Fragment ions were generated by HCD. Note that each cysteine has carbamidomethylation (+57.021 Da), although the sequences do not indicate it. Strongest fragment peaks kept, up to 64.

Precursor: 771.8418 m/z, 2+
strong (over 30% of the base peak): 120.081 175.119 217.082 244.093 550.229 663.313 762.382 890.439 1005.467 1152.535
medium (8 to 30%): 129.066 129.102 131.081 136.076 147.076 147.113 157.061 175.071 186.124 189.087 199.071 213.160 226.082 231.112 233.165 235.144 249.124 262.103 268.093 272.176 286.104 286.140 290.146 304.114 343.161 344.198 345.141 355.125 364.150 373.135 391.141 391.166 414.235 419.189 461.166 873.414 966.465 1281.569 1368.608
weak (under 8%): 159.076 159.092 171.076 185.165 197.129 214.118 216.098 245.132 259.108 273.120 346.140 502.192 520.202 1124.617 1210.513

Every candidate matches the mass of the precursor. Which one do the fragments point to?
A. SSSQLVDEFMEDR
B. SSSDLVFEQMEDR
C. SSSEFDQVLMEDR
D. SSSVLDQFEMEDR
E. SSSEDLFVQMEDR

C

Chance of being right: 99%
Assigned peaks:
imm. F	120.081
a2+	147.076
b2-H2O+	157.061
b2+	175.071
y1+	175.119
int VL-CO	185.165
int SE-CO	189.087
int SE-H2O	199.071
int VL	213.160
int SE	217.082
b3-H2O+	244.093
int LM	245.132
b3+	262.103
y2-NH3+	273.120
int SSE-H2O	286.104
y2+	290.146
int SSE	304.114
int DQV	343.161
int VLM	344.198
int SEF-H2O	346.140
int SEF	364.150
b4-H2O+	373.135
b4+	391.141
y3+	419.189
b5-H2O+	520.202
y4+	550.229
y5+	663.313
y6+	762.382
y7-NH3+	873.414
y7+	890.439
y8+	1005.467
y9+	1152.535
y10+	1281.569
y11+	1368.608